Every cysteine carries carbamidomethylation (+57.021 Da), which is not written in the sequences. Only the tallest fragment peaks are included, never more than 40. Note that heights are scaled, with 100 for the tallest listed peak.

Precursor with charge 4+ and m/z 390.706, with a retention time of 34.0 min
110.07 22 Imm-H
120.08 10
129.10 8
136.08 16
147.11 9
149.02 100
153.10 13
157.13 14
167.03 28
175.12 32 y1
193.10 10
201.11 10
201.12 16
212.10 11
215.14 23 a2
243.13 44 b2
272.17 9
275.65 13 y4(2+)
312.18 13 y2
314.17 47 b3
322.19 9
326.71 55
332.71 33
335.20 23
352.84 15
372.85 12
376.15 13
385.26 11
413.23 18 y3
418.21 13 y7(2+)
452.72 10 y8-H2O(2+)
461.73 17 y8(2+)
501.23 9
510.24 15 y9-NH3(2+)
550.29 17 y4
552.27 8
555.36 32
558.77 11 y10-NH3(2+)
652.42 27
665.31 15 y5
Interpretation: LEAIPNSGLDHTHR, probability 99%
Share of listed intensity explained: 38%
Backbone bonds with an ion: 9 of 13
Protein: Choline transporter-like protein 1 (Slc44a1, Q6X893)
Protein positions: 75-88
Species: Mus musculus

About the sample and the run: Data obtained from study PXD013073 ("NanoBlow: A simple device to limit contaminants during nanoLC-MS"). Organism of origin: Mus musculus. Recorded for this sample: material: brain tryptic digest; dose: 100 ng peptide injected. Proteolysis was carried out with trypsin. Which instrument and fragmentation? Q Exactive and HCD.